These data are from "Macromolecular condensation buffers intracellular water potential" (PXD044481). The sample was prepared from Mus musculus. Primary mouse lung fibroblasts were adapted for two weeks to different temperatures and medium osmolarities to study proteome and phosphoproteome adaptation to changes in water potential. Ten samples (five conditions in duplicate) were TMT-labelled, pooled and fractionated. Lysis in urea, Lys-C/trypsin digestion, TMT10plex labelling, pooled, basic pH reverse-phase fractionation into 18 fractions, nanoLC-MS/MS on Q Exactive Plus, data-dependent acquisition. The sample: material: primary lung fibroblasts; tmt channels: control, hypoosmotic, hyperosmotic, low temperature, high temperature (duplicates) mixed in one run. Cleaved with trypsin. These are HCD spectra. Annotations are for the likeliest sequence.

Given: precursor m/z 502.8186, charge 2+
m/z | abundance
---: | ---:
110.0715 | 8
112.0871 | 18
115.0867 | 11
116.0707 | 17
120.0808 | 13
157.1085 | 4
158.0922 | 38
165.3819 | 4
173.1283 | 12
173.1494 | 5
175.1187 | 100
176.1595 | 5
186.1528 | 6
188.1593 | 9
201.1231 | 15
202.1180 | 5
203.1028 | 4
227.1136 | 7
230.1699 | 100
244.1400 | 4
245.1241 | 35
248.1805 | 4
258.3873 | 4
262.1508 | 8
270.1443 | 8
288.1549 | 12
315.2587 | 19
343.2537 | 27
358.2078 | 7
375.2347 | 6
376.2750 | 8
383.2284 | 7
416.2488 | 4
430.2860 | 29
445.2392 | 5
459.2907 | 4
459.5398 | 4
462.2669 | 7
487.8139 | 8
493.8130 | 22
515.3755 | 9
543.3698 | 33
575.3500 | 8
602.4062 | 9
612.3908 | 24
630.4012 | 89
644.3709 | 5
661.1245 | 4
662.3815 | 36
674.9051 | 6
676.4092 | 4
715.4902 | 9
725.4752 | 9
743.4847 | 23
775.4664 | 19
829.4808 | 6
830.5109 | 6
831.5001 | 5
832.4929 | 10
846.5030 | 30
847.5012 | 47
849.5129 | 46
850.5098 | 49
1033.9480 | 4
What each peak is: immonium R-17 at 112.0871, y1-18 at 157.1085, y1-17 at 158.0922, int(SL-28) at 173.1283, y1 at 175.1187, int(SL) at 201.1231, intact tag at 230.1699, y2-18 at 244.1400, y2-17 at 245.1241, y2 at 262.1508, int(SLS-18) at 270.1443, int(SLS) at 288.1549, a1 at 315.2587, b1 at 343.2537, y3-17 at 358.2078, y3 at 375.2347, b2 at 430.2860, y4-17 at 445.2392, y4 at 462.2669, precursor-18^2 at 493.8130, a3 at 515.3755, b3 at 543.3698, y5 at 575.3500, a4 at 602.4062, b4-18 at 612.3908, b4 at 630.4012, y6-18 at 644.3709, y6 at 662.3815, a5 at 715.4902, b5-18 at 725.4752, b5 at 743.4847, b6 at 830.5109
What it could be: {"(tmt)-LSLSLSR": "toss-up", "(tmt)-ISLSLSR": "toss-up"}
Measured neutral mass: 1003.623 Da